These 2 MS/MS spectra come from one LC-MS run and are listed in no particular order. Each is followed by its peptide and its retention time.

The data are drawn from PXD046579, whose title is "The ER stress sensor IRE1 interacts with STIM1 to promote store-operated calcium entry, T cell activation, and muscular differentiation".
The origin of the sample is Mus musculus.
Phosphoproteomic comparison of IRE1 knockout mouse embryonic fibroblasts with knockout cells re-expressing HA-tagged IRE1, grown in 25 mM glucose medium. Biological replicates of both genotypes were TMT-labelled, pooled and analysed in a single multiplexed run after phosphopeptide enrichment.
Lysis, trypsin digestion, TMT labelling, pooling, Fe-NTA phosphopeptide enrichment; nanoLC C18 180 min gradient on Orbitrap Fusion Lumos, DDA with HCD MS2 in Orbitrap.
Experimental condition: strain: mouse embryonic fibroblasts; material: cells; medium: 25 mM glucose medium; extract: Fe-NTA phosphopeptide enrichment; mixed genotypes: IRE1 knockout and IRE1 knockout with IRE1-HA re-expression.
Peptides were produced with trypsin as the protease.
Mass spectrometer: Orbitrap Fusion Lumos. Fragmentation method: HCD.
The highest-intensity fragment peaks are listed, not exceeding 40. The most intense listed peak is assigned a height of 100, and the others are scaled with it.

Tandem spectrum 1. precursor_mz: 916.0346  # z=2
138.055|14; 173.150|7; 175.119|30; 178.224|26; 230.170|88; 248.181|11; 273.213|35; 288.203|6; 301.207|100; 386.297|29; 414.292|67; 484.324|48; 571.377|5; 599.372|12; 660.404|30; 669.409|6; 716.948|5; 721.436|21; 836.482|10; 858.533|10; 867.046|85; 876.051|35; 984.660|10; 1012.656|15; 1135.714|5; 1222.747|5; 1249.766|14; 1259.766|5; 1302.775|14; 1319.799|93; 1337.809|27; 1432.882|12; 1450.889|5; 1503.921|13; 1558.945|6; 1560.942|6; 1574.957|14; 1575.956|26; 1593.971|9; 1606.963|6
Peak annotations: 175.119: y1, 230.170: intact tag, 273.213: a1, 288.203: y2, 301.207: b1, 386.297: a2, 414.292: b2, 484.324: y4, 599.372: internal-PSGK[TMT6plex], 660.404: y11-H3PO4++, 716.948: y12-H3PO4++, 721.436: y7-H3PO4, 867.046: p-H3PO4++, 984.660: a6, 1012.656: b6, 1135.714: y9-H3PO4, 1222.747: y10-H3PO4, 1249.766: b9-H3PO4, 1319.799: y11-H3PO4, 1432.882: y12-H3PO4
Call: [TMT6plex]-AIPSGK[TMT6plex]PAS[Phospho]PVLR (0.99)
Recorded at 120.5 min

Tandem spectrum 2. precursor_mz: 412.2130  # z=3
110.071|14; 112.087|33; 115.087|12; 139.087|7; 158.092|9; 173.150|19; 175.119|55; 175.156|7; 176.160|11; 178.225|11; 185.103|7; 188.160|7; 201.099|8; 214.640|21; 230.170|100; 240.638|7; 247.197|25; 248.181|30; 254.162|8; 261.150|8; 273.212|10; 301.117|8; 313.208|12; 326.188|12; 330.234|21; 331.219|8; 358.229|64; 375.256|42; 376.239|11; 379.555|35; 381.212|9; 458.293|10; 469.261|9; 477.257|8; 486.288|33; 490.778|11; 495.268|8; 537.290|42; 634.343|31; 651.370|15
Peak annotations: 112.087: immonium R-NH3, 158.092: y1-NH3, 175.119: y1, 214.640: y3++, 230.170: intact tag, 313.208: y2-H2O, 326.188: y6-H3PO4++, 330.234: a1, 331.219: y2, 358.229: b1, 379.555: p-H3PO4+++, 458.293: a2, 469.261: b2-NH3, 486.288: b2, 651.370: y6-H3PO4
Call: [TMT6plex]-QQPGS[Phospho]PRR (0.99)
Recorded at 16.4 min